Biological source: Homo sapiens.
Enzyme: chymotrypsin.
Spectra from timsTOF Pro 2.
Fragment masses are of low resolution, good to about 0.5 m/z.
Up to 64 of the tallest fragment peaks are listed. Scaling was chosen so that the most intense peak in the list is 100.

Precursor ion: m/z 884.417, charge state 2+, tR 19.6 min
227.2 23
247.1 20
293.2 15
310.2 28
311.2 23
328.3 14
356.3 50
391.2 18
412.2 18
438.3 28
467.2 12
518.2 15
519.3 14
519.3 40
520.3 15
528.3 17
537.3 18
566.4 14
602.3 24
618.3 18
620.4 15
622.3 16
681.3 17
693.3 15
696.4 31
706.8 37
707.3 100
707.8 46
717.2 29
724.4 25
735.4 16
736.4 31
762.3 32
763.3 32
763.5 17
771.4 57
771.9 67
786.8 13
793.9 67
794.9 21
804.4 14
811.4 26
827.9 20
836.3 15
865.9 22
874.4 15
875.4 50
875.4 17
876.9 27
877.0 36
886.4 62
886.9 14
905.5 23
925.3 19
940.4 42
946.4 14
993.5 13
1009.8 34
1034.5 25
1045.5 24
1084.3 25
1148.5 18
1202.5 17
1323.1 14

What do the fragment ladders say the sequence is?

At charge 2+, a precursor m/z of 884.417 gives a neutral mass of 1766.819 Da.

In the y series, reading runs from the C-terminus and begins at water plus a proton (19.018):
y2 310.2: +291.2 = perhaps C(+57.02) + M, or K/Q + Y (order unknown)
y3 438.3: +128.1 = K/Q
y5 696.4: +258.1 = a mass that would fit E + E
y7 946.4: +250.0 = perhaps H + L/I, or S + Y (order unknown)
y9 1148.5: +202.1 = perhaps A + M, or D + S, or T + T (order unknown)
Gap between the last y ion and the whole peptide (MH+): 619.3 = residues left unassigned

The b series goes from the N-terminus, and its starting value is a proton (1.007):
b2 227.2: +226.2 = perhaps E + P, or L/I + L/I (order unknown)
b3 356.3: +129.1 = E
b4 519.3: +163.0 = Y
b5 620.4: +101.1 = T
b6 735.4: +115.0 = D

b 735.4 plus y 946.4 differs from the neutral mass plus two protons by 87.0 = S

Together the steps give [226.2]EYTDS[250.0][258.1](K/Q)[291.2], with each open stretch written as its mass.

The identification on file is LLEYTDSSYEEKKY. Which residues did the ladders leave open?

Gap 226.2 -> LL (226.168)
Gap 250.0 -> SY (250.095)
Gap 258.1 -> EE (258.085)
Gap 291.2 -> KY (291.158)
The whole peptide comes to 1766.825 Da, against 1766.819 measured.

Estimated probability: 0.99
Fragment ions: 793.9 = b13²⁺; 771.4 = y12²⁺; 356.3 = b3; 875.4 = precursor-H2O²⁺; 519.3 = b4; 706.8 = y11²⁺; 696.4 = y5; 438.3 = y3; 310.2 = y2; 602.3 = b5-H2O; 227.2 = b2; 827.9 = y13²⁺; 1148.5 = y9; 735.4 = b6; 620.4 = b5; 293.2 = y2-NH3; 520.3 = b4 M+1; 804.4 = b7-H2O; 946.4 = y7; 328.3 = a3